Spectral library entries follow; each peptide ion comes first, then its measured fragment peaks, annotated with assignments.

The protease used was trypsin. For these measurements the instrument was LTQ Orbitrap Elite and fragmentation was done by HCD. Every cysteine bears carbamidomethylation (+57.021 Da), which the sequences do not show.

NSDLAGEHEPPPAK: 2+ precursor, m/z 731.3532
129.103|31(y1-H2O)  147.113|17(y1)  175.119|22  202.083|37(b2)  315.203|20(y3)  317.110|25(b3)  412.257|27(y4)  430.195|11(b4)
505.191|27  506.186|17  509.310|100(y5)  517.214|10(b10-NH3++)  549.776|13  573.809|10  576.297|15  601.755|9
609.262|12  610.254|12  614.242|11  615.755|9  616.270|16  617.762|15  623.243|13  624.248|25
626.273|9  631.266|22  631.755|26  633.254|24  636.745|11  637.257|13  639.266|11  640.261|30
641.256|27  645.263|13  645.756|26  646.749|19  647.254|21  649.314|16  649.826|12  653.252|24
654.257|30  660.279|10  663.273|12  663.778|19  665.796|9  671.259|13  672.273|10  679.282|13
679.815|11  701.286|11  702.282|18  714.277|16  714.400|12  716.687|11  722.345|13(precursor-H2O++)  722.836|21(precursor-NH3++)
734.232|15  758.227|9  849.357|12  910.423|10  936.370|10(b9-NH3)  953.396|35(b9)  961.476|30(y9)  1032.511|28(y10)
Match confidence: almost certain